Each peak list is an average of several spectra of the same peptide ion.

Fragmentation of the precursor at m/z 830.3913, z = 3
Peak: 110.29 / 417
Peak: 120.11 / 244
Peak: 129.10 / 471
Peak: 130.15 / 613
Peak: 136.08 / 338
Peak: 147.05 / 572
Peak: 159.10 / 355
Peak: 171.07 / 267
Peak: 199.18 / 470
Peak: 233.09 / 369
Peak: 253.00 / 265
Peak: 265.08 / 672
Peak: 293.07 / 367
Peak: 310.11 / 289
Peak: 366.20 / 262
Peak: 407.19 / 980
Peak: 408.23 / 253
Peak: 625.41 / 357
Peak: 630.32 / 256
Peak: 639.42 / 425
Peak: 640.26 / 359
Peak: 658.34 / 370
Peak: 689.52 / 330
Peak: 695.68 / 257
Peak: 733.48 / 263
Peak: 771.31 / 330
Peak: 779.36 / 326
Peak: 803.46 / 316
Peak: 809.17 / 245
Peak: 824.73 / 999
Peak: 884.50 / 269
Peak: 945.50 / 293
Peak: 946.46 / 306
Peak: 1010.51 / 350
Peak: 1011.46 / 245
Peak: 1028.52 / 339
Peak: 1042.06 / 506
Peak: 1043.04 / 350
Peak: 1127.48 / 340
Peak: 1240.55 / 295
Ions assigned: y1 (147.05); y2 (310.11); y3 (407.19); y6 (779.36); y9^2 (625.41); y16^3 (695.68); b2 (293.07); b5 (658.34); b6 (771.31); b8 (1028.52); b10 (1240.55); b11^2 (689.52); b14^2 (884.50); b16^2 (1042.06); y1-H2O (129.10); a2 (265.08); a5 (630.32); prec-H2O^3 (824.73); immonium Y (136.08); immonium W (159.10); y3 iso1 (408.23)
Sequence: EYIDHIQEIVHWM[+15.9949]GWEPYK
Est. probability: 95%
Close rivals: EYIDHIQEIVHW[+15.9949]MGWEPYK - 5%
The fragments leave the site open.
Calculated mass: 2488.1522 Da; Share of listed intensity explained: 58%; Cleavages seen: 12 of 18; Order not fixed by the main ion series: E1-Y2, D4-H5, Q7-E8, I9-V10, W12-M13, W15-E16

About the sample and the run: Material from Zea mays was analysed. Fragmented by HCD. Fragment masses are of low resolution, good to about 0.5 m/z.